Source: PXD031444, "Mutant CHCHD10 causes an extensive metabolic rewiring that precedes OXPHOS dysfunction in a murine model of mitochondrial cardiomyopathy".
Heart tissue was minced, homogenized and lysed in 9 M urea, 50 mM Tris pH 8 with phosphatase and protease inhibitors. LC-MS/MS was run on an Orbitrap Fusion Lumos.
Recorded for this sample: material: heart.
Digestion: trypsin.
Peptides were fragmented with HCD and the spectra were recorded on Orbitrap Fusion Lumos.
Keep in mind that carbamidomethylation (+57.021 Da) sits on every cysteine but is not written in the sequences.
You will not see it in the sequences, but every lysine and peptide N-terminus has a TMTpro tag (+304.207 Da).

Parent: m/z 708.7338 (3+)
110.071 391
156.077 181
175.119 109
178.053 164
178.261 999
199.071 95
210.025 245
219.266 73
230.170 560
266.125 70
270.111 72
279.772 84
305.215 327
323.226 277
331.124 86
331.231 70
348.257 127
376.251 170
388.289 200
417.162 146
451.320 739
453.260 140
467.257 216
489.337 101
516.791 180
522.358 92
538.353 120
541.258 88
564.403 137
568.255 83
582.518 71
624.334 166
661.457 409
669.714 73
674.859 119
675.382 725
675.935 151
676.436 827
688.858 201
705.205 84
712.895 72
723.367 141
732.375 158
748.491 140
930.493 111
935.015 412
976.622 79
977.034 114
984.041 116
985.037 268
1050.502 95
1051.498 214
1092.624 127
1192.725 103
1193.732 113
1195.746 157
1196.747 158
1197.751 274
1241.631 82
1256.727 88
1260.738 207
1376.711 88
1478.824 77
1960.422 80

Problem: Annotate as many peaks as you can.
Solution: 451.320 y1 +K, 564.403 y2 +L, 661.457 y3 +P, 331.231 y3++, 748.491 y4 +S, 1092.624 y7 +TNE, 467.257 b5++, 516.791 b6++ +V, 624.334 b8++ +TN, 1376.711 b9 +E, 688.858 b9++, 732.375 b10++ +S, 723.367 b10-H2O++, 331.124 int(NES), 110.071 immonium H, 305.215 cleaved tag

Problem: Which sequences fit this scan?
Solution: RGFHMVTNESPLK
Posterior probability: 99%

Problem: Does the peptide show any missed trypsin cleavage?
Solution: The sequence shows 1: after R1.

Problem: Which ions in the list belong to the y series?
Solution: y1, y2, y3, y4 and y7.

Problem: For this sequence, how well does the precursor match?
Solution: The error is -0.5 ppm relative to the theoretical m/z of 708.7342.

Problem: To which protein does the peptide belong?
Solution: Ubiquitin-protein ligase E3A (Ube3a, O08759), residues 730 to 742.